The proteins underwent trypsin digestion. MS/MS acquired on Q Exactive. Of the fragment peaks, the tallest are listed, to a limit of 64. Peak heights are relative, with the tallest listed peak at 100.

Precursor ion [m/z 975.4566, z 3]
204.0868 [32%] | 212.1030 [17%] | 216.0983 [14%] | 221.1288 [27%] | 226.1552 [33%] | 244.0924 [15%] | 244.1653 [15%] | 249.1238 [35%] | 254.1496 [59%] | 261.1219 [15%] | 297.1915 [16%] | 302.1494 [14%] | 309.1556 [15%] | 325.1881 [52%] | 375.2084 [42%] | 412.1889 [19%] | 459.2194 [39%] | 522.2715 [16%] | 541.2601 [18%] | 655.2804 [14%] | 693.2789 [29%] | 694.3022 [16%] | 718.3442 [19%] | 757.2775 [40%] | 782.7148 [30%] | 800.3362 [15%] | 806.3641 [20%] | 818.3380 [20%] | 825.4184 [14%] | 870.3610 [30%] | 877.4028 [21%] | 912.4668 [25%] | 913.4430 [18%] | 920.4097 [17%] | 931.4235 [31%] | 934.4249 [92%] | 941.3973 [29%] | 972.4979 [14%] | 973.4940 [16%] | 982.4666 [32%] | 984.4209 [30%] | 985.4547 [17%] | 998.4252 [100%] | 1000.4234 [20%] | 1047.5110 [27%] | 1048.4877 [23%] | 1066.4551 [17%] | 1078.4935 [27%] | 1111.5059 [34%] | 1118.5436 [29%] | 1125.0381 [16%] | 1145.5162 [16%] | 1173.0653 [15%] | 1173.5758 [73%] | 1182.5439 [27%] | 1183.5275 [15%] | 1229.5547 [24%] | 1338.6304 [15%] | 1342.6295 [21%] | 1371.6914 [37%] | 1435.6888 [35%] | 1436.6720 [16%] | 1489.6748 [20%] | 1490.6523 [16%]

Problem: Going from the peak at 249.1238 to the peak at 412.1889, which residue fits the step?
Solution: The gap comes to 163.0651. The residue that fits is tyrosine (Y), residue mass 163.0633.

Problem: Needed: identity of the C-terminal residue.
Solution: R (arginine).

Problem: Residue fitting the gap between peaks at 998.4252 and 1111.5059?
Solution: Taking the difference yields 113.0807, in agreement with leucine or isoleucine (L/I), residue mass 113.0841.

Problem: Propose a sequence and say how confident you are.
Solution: TFYPGQGNNSYIFPGVALGAIC(cam)C(pam)M(ox)TR - 85%

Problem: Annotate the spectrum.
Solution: 212.1030 = y3++, 757.2775 = y5, 870.3610 = y6, 941.3973 = y7, 998.4252 = y8, 1111.5059 = y9, 1182.5439 = y10, 1338.6304 = y12, 1435.6888 = y13, 718.3442 = y13++, 249.1238 = b2, 412.1889 = b3, 1066.4551 = b10, 1489.6748 = b13, 693.2789 = y5-CH4SO, 806.3641 = y6-CH4SO, 877.4028 = y7-CH4SO, 934.4249 = y8-CH4SO, 1047.5110 = y9-CH4SO, 1118.5436 = y10-CH4SO, 1371.6914 = y13-CH4SO, 1078.4935 = y19-H2O++, 221.1288 = a2, 254.1496 = internal-PGV, 302.1494 = internal-FPG, 325.1881 = internal-PGVA

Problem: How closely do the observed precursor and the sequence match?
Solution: By calculation the m/z is 975.4558, which means an error of +0.8 ppm.